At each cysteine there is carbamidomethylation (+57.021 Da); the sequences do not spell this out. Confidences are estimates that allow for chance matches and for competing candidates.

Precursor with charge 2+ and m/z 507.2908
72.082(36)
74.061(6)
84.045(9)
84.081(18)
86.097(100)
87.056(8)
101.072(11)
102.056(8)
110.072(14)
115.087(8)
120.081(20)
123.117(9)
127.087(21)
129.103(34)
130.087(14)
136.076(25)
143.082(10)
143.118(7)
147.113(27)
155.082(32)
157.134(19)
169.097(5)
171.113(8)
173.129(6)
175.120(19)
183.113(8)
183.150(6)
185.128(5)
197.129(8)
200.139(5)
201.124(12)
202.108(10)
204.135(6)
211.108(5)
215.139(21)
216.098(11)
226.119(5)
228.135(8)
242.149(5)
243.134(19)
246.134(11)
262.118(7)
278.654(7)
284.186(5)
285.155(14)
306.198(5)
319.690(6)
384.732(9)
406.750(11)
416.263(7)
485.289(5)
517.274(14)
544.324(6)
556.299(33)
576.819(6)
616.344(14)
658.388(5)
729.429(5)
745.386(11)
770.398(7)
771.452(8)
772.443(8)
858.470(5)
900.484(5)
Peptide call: IGNLVVENR (confident)
Mods: none
Molecular formula: C43H76N14O14
Calculated mass: 1012.5665 Da
Explained intensity: 30%
Bond coverage: 6 of 8
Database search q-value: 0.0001
Organism: Ectocarpus siliculosus
Observed mass: 1012.567 Da
Fragment assignments:
72.082(36) <immonium V>
74.061(6) <?>
84.045(9) <immonium E-H2O>
84.081(18) <?>
86.097(100) <immonium L/I>
87.056(8) <immonium N>
101.072(11) <?>
102.056(8) <immonium E>
110.072(14) <?>
115.087(8) <?>
120.081(20) <?>
123.117(9) <?>
127.087(21) <?>
129.103(34) <?>
130.087(14) <?>
136.076(25) <?>
143.082(10) <?>
143.118(7) <a2>
147.113(27) <?>
155.082(32) <?>
157.134(19) <?>
169.097(5) <?>
171.113(8) <b2>
173.129(6) <?>
175.120(19) <y1>
183.113(8) <?>
183.150(6) <?>
185.128(5) <?>
197.129(8) <?>
200.139(5) <?>
201.124(12) <?>
202.108(10) <?>
204.135(6) <?>
211.108(5) <?>
215.139(21) <?>
216.098(11) <?>
226.119(5) <?>
228.135(8) <?>
242.149(5) <?>
243.134(19) <?>
246.134(11) <?>
262.118(7) <?>
278.654(7) <?>
284.186(5) <?>
285.155(14) <b3>
306.198(5) <?>
319.690(6) <?>
384.732(9) <?>
406.750(11) <?>
416.263(7) <?>
485.289(5) <?>
517.274(14) <y4>
544.324(6) <?>
556.299(33) <?>
576.819(6) <?>
616.344(14) <y5>
658.388(5) <?>
729.429(5) <y6>
745.386(11) <?>
770.398(7) <?>
771.452(8) <?>
772.443(8) <?>
858.470(5) <?>
900.484(5) <y8>

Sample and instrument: The sample was prepared from Ectocarpus siliculosus. Recorded for this sample: strain: Ec32; material: histones from isolated nuclei; extract: acid-extracted histones, SDS-PAGE gel band, protease digest. The digestion used trypsin. The instrument in this experiment was Q Exactive HF-X; ions were fragmented by HCD.